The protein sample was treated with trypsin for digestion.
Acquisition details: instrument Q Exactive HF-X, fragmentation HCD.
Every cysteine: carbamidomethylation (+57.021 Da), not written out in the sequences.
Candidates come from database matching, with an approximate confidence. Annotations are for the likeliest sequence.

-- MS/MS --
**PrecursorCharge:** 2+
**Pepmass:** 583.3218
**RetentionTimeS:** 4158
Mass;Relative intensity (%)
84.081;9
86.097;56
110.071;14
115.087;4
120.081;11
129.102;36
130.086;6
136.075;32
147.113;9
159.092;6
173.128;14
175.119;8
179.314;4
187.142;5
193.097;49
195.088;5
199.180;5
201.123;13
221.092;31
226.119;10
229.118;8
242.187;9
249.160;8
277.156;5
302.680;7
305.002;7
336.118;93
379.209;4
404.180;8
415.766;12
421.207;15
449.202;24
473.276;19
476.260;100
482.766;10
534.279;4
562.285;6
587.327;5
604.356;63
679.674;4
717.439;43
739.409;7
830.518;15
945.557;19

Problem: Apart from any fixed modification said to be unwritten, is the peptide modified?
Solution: No modifications to list.

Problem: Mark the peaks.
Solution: 175.119 = y1 | 379.209 = y3 | 476.260 = y4 | 604.356 = y5 | 302.680 = y5(2+) | 717.439 = y6 | 830.518 = y7 | 415.766 = y7(2+) | 945.557 = y8 | 473.276 = y8(2+) | 221.092 = b2 | 336.118 = b3 | 449.202 = b4 | 562.285 = b5 | 587.327 = y5-17 | 193.097 = a2 | 421.207 = a4 | 201.123 = internal DL-28 | 229.118 = internal DL | 242.187 = internal LK | 84.081 = K-17 immonium | 86.097 = L/I immonium | 120.081 = F immonium | 136.075 = Y immonium

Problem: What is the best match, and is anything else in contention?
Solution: GYDLLKPFGR (confidence 99%)

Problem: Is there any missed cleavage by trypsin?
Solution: None present.

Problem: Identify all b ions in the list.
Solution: b2, b3, b4 and b5.